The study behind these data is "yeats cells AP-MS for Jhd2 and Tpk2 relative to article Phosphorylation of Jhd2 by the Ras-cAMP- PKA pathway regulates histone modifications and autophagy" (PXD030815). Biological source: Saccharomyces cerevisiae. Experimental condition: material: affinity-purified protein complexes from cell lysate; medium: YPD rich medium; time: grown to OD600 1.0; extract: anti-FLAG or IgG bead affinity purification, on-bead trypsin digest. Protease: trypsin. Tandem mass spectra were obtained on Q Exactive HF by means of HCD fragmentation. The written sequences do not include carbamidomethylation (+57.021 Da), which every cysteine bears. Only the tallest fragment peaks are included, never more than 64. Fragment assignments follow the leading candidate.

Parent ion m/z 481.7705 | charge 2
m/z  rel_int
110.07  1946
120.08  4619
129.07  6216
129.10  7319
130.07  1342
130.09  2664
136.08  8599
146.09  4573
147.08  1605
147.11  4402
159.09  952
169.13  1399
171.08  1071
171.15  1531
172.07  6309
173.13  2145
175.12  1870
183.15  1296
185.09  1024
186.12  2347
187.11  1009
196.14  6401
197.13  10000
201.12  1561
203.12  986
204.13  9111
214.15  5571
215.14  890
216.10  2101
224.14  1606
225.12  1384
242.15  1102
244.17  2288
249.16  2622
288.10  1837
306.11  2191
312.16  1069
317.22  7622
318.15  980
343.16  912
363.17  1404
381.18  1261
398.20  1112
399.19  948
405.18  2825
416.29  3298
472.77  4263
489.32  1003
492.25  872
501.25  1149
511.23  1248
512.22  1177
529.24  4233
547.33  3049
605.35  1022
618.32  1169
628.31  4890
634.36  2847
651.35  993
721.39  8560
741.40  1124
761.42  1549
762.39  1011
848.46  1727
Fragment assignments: y1-H2O 129.10, y1-NH3 130.09, y1 147.11, y2-H2O 186.12, y2-NH3 187.11, y2 204.13, a2 214.15, b2-H2O 224.14, b2-NH3 225.12, b2 242.15, SSM-H2O internal 288.10, SSM internal 306.11, b3-NH3 312.16, y3 317.22, SMV internal 318.15, b4-H2O 398.20, b4-NH3 399.19, SSMV internal 405.18, y4 416.29, precursor-H2O^2+ 472.77, b5-H2O 529.24, y5 547.33, b6-H2O 628.31, y6 634.36, y7 721.39, b7-H2O 741.40
Proposed sequence: QISSMVLGK
Certainty: 99%
Other possibilities: none
Elemental formula: C41H75N11O13S
Calculated monoisotopic mass: 961.5267 Da
Precursor error: -0.2 ppm
Intensity explained: 49%
Cleavages seen: 7 of 8
Precursor neutral mass: 961.526 Da
Residues the ladder does not order: Q1-I2